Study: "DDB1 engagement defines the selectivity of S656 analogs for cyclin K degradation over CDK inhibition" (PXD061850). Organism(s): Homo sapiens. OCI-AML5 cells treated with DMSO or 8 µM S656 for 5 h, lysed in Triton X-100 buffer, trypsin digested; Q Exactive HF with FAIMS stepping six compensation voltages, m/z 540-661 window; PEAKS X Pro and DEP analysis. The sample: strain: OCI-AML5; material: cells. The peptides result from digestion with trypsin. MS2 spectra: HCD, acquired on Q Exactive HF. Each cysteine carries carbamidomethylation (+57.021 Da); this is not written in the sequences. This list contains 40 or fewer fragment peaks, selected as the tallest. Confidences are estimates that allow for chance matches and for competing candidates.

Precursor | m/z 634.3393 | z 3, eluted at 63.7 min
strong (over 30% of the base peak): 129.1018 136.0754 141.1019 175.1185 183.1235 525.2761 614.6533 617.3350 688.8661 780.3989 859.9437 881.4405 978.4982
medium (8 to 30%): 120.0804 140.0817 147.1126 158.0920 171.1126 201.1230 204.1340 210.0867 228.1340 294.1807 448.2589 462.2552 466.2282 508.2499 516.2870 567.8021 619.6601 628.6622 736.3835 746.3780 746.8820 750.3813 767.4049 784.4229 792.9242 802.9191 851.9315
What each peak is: {"y1 +R": 175.12, "y4 +NLN": 516.29, "y5 +T": 617.34, "y6 +Y": 780.40, "y7 +T": 881.44, "y8 +P": 978.50, "y9^2 +R": 567.80, "y11^2 +IE": 688.87, "y12^2 +D": 746.38, "y13^2 +L": 802.92, "y14^2 +N": 859.94, "b1 +[Delta:H(2)C(2)]-R": 183.12, "b4 +NLD": 525.28, "b6 +IE": 767.40, "b7^2 +R": 462.26, "b12^2": 750.38, "y1-17": 158.09, "b2-18^2": 140.08, "b4-17": 508.25, "precursor-17^3": 628.66, "int NL": 228.13, "immonium Y": 136.08, "y12^2 iso1": 746.88}
First choice: [Delta:H(2)C(2)]-RNLDIERPTYTNLNR
Probability: 90%
Mods: an acetaldehyde adduct on the N-terminus | Calculated monoisotopic mass: 1899.9915 Da | Mass error: +2.4 ppm | Explained intensity: 68% | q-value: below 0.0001 | Order not shown by the fragments: I5-E6, L13-N14